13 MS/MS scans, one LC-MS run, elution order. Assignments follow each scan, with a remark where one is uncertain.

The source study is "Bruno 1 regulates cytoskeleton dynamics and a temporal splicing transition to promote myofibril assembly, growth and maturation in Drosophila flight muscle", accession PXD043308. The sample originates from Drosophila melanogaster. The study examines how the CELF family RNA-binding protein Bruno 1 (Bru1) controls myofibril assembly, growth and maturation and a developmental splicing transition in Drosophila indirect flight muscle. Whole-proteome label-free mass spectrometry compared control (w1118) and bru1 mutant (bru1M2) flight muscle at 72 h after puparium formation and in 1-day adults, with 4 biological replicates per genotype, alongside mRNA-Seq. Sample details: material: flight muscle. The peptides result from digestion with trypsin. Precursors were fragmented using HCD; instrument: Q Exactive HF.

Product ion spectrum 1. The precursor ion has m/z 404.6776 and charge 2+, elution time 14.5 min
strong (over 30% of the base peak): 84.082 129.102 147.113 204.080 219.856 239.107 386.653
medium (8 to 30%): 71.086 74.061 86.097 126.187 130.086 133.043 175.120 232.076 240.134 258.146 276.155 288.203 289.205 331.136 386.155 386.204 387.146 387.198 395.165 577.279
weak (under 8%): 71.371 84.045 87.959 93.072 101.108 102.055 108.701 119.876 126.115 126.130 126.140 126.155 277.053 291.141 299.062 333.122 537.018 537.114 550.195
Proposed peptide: C[+57.0215]ATAEEK
Match probability: 65%
Fragment annotation:
ion	m/z
immonium T	74.061
immonium E-H2O	84.045
immonium K-NH3	84.082
immonium K	101.108
immonium E	102.055
y1-H2O	129.102
y1-NH3	130.086
a1	133.043
y1	147.113
a2	204.080
b2	232.076
y2-H2O	258.146
y2	276.155
b3	333.122
y5	577.279

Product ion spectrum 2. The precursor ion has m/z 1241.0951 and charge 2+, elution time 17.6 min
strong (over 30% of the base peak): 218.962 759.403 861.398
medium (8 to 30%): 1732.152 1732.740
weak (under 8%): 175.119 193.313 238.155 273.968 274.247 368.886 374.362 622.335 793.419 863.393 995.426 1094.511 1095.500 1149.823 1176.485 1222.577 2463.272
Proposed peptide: none found

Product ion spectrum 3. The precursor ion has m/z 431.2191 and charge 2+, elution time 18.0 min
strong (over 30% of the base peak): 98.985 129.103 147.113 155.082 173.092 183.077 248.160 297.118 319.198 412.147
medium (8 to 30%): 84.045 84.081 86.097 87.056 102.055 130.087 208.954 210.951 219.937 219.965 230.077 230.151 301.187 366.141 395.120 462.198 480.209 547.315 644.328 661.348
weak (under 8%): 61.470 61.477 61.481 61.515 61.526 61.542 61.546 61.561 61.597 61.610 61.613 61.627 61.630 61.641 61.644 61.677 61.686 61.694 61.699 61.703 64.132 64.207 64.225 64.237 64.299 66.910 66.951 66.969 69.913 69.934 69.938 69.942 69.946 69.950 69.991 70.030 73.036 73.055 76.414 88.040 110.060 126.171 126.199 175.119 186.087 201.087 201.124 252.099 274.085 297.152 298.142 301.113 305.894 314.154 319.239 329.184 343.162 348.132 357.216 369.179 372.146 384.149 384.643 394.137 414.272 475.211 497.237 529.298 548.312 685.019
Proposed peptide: EANDIATK
Match probability: 80%
Fragment annotation:
ion	m/z
immonium E-H2O	84.045
immonium K-NH3	84.081
immonium L/I	86.097
immonium N	87.056
immonium D	88.040
a1	102.055
y1-H2O	129.103
y1-NH3	130.087
y1	147.113
a2	173.092
b2-H2O	183.077
int(AN)	186.087
b2	201.087
int(ND)	230.077
y2-H2O	230.151
y2	248.160
b3-H2O	297.118
int(AND)	301.113
y3-H2O	301.187
y3	319.198
int(NDI)	343.162
b4-H2O	412.147
y4-H2O	414.272
y5-H2O	529.298
y6-NH3	644.328
y6	661.348

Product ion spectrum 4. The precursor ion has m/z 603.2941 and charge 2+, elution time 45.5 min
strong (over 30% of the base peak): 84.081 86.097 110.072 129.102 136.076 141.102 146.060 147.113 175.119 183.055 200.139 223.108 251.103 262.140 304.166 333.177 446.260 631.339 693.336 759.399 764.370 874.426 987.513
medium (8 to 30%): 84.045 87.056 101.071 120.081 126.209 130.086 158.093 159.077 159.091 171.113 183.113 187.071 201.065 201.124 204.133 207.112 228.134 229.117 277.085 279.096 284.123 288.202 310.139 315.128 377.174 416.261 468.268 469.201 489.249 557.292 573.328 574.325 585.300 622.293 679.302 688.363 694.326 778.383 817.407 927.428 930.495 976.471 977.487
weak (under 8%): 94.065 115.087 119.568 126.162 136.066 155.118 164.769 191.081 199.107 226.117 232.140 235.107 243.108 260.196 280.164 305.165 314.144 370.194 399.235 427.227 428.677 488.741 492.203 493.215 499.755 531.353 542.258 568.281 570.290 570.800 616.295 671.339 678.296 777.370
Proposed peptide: unknown

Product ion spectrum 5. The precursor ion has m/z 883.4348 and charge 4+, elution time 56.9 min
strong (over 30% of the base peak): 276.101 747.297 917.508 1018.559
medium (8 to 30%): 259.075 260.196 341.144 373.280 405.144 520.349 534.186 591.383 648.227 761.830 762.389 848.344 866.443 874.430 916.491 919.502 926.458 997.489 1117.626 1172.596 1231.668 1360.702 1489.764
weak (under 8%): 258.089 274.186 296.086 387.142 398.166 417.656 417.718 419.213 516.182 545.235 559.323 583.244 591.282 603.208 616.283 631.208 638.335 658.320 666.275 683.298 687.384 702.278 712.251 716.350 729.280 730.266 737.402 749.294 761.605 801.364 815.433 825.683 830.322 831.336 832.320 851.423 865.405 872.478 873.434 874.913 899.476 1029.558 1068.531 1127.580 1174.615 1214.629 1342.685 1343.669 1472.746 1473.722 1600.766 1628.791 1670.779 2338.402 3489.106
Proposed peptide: none found

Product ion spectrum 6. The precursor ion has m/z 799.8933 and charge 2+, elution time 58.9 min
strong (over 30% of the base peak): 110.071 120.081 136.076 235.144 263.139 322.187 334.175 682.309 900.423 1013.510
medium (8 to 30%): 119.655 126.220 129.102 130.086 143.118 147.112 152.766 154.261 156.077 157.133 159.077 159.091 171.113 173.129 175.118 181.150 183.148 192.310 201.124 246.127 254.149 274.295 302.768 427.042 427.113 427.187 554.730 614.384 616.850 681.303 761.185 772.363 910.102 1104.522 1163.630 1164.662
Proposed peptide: ISADAQIQTYADFR
Match probability: 90%
Fragment annotation:
ion	m/z
immonium F	120.081
immonium Y	136.076
a2	173.129
y1	175.118
b2	201.124
b3-H2O	254.149
y2	322.187
y6	772.363
y7	900.423
y8	1013.510

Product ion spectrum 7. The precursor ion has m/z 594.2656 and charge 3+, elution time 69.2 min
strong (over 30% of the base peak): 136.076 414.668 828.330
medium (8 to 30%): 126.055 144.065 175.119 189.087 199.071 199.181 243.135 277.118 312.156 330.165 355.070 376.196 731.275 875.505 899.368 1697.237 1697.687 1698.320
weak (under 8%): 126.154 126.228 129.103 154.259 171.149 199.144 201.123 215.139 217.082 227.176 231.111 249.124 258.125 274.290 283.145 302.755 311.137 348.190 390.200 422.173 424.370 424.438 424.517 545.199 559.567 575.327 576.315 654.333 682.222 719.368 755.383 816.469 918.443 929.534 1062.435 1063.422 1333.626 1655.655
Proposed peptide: none found

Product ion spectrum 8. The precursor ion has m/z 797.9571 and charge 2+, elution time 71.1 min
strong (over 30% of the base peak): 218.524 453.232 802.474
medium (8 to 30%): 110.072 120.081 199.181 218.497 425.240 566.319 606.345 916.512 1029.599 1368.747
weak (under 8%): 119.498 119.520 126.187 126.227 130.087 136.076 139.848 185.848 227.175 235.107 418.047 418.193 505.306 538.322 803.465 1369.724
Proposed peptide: no peptide assigned

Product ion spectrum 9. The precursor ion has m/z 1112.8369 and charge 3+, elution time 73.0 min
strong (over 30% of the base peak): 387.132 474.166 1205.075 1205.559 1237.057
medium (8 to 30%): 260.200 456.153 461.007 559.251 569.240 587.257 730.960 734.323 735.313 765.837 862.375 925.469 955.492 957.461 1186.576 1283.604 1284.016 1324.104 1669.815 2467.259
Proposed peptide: unidentified

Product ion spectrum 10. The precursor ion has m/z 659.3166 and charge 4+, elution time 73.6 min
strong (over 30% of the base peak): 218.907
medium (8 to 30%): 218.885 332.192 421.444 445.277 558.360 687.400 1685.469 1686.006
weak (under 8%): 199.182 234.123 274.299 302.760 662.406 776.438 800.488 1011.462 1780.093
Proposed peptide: no peptide assigned

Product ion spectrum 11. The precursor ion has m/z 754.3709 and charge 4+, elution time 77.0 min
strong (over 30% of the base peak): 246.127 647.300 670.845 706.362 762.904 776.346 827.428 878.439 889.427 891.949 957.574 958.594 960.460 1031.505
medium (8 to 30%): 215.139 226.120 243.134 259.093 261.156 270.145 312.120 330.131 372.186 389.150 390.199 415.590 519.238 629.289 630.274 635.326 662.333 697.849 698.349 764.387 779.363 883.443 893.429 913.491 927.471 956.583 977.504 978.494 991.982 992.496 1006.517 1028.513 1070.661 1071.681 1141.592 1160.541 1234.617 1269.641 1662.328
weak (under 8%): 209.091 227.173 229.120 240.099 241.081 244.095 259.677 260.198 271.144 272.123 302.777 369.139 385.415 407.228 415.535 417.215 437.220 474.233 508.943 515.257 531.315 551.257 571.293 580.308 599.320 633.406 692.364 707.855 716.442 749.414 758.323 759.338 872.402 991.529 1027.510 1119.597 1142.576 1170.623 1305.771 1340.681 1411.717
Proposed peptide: no confident match

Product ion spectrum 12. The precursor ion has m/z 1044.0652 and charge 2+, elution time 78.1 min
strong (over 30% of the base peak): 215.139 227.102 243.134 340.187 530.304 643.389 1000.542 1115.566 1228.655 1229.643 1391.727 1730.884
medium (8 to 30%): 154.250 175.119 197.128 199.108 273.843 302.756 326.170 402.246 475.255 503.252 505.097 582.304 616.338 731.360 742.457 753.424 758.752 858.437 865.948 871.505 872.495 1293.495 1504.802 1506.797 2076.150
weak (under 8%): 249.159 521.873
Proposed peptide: unidentified

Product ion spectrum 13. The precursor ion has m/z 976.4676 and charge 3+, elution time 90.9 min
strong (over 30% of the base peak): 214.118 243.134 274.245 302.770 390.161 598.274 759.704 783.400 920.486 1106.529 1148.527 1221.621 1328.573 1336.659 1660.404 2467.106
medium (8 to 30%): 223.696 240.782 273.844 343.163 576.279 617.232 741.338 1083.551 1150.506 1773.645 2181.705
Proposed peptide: unidentified